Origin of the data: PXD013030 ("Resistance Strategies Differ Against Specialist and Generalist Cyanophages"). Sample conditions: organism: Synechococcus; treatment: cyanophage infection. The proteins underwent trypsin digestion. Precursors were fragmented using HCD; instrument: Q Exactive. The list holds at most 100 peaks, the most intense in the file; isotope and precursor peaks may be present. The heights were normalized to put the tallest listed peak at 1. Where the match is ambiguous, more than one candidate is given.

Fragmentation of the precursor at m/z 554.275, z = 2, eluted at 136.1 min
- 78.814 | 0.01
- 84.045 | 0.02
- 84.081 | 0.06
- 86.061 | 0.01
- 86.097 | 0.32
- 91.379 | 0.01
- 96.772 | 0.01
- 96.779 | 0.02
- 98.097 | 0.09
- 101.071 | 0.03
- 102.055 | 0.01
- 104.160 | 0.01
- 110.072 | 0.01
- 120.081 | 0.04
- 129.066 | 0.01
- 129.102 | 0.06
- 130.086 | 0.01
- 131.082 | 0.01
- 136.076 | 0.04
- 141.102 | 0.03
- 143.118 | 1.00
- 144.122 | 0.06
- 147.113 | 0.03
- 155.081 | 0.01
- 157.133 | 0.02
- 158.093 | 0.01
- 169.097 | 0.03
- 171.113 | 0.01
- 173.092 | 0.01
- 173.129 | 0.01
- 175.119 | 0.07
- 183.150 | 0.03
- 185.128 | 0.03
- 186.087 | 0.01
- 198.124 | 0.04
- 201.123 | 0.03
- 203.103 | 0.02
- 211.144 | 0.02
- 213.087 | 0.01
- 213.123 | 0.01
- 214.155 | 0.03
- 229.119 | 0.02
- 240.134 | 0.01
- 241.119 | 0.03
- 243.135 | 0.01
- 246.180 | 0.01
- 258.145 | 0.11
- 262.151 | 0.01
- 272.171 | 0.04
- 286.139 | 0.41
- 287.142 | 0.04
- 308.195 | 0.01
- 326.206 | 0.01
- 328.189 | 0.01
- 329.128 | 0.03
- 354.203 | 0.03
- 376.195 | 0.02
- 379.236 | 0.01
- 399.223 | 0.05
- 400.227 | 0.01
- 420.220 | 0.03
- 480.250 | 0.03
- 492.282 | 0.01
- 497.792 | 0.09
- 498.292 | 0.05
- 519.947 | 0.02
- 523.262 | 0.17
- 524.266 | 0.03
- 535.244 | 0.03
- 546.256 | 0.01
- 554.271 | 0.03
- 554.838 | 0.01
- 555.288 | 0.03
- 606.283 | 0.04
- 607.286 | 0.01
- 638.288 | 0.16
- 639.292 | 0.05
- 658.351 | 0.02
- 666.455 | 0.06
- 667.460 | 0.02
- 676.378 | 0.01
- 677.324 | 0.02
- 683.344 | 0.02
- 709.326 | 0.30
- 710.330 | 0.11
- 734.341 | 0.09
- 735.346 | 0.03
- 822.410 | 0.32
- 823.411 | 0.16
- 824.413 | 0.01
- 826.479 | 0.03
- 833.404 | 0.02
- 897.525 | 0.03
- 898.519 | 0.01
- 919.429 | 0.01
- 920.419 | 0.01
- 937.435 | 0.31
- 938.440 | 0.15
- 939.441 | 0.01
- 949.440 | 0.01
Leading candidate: (+57.02)-IDLADFNSR (probable, 85%); alternatively another sequence or form (outside chance, 15%)
Fragment annotation:
143.118,a1
286.139,b2
822.410,y7
86.097,imm L/I
937.435,y8
709.326,y6
523.262,y4
638.288,y5
823.411,y7 13C
938.440,y8 13C
258.145,a2
710.330,y6 13C
175.119,y1
144.122,a1 13C
399.223,b3
639.292,y5 13C
120.081,imm F
287.142,b2 13C
524.266,y4 13C
554.271,precursor²⁺
185.128,int(LA)
201.123,int(DL-CO)
229.119,int(DL)
376.195,y3
157.133,int(LA-CO)
400.227,b3 13C
939.441,y8 13C2
824.413,y7 13C2
171.113,b1
262.151,y2
158.093,y1-NH3
919.429,y8-H2O